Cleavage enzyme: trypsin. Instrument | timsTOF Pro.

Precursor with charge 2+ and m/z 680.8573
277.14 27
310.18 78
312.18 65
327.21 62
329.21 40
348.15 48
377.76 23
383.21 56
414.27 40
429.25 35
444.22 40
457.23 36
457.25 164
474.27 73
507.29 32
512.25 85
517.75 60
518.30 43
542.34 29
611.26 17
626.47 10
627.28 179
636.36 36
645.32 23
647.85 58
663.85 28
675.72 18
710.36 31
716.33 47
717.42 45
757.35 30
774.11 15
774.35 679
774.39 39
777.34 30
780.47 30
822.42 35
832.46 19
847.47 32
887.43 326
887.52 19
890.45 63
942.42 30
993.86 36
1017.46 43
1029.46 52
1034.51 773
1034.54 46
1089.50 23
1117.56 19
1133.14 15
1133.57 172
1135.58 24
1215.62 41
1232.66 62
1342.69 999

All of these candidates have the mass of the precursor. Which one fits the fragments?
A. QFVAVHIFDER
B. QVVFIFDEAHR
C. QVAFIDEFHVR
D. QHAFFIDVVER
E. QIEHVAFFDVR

The answer is B, QVVFIFDEAHR. Match counts for b and y ions: 1 for A, 12 for B, 2 for C, 1 for D and 1 for E.

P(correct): 0.99
What each peak is: {"b3-NH3": 310.18, "y2": 312.18, "b3": 327.21, "y7 2+": 444.22, "b4-NH3": 457.25, "b4": 474.27, "VFIF internal": 507.29, "y4": 512.25, "y8 2+": 517.75, "y5": 627.28, "y6": 774.35, "y7": 887.43, "y8-NH3": 1017.46, "y8": 1034.51, "y9": 1133.57, "y10-NH3": 1215.62, "y10": 1232.66}